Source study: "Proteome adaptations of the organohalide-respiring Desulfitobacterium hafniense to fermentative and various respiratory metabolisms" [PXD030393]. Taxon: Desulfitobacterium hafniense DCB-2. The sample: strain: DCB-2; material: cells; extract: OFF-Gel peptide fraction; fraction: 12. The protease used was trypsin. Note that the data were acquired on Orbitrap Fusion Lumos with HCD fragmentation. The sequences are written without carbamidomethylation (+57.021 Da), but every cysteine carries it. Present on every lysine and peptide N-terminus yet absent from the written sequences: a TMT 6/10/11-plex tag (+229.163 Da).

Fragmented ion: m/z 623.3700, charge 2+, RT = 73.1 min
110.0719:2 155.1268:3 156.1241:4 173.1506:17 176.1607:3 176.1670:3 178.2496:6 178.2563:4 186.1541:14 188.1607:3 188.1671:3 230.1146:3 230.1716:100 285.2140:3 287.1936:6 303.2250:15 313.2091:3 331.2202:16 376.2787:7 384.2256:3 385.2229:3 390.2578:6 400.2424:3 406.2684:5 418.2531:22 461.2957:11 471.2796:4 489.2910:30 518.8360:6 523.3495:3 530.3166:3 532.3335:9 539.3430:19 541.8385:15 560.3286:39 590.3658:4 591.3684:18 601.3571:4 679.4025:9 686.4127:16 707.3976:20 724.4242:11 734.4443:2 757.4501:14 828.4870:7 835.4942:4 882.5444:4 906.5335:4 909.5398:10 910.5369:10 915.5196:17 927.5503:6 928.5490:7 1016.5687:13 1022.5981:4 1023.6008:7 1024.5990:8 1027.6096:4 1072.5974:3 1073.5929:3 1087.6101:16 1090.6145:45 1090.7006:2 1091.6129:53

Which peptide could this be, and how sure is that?
TSAAFKY
ID confidence: very strong

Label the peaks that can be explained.
230.1716 -> intact tag, 560.3286 -> b4, 489.2910 -> b3, 418.2531 -> b2, 707.3976 -> b5, 539.3430 -> y2, 915.5196 -> y6, 331.2202 -> b1, 686.4127 -> y3, 303.2250 -> a1, 757.4501 -> y4, 461.2957 -> a3, 532.3335 -> a4, 679.4025 -> a5, 828.4870 -> y5, 390.2578 -> a2, 471.2796 -> b3-H2O, 400.2424 -> b2-H2O, 230.1146 -> internal SAA

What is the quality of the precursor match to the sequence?
Calculated m/z: 623.3658; error: +6.7 ppm.

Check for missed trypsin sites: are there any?
Cleavage was missed after K6, for a total of 1.

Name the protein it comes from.
Sulfite reductase, dissimilatory-type beta subunit (Dhaf_0253, B8G0Q2), residues 346 to 352.